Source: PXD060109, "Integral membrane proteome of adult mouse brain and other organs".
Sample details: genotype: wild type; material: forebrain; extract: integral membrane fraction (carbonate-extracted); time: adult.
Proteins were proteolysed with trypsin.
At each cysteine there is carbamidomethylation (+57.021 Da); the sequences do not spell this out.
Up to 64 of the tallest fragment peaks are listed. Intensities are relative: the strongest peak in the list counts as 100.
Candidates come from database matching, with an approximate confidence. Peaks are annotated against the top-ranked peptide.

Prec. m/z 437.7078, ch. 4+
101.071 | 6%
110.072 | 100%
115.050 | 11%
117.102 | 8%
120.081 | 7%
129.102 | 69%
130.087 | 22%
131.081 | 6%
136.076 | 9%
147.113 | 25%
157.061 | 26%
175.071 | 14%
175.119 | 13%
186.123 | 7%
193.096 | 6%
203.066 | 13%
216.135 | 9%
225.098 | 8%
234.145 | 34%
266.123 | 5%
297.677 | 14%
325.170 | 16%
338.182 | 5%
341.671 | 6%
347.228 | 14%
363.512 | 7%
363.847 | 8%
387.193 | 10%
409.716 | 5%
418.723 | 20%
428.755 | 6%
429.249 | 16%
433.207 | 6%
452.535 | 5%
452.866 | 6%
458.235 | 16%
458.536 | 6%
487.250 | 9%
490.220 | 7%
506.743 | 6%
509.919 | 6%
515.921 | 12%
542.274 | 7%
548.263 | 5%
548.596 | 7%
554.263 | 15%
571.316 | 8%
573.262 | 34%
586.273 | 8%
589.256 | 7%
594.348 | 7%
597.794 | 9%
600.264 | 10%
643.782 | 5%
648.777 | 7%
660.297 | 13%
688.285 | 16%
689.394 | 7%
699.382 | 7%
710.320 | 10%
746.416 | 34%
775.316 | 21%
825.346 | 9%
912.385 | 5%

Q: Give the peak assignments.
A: 147.113 y1 +K, 234.145 y2 +S, 347.228 y3 +L, 571.316 y5 +SH, 699.382 y6 +Q, 418.723 y7++ +H, 487.250 y8++ +H, 325.170 y8+++, 363.512 y9+++ +D, 515.921 y13+++, 387.193 y13++++, 554.263 y14+++ +D, 203.066 b2 +SD, 660.297 b6, 775.316 b7 +D, 912.385 b8 +H, 589.256 b10++ +HQ, 129.102 y1-H2O, 130.087 y1-NH3, 216.135 y2-H2O, 409.716 y7-H2O++, 175.071 a2, 433.207 precursor-H2O++++, 225.098 internal SH, 266.123 internal HQ, 338.182 internal SHL, 458.235 internal DSRV, 101.071 imm Q, 110.072 imm H, 363.847 y9+++ isotope

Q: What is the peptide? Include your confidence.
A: SDSRVDDHHQSHLSK (confidence 99%)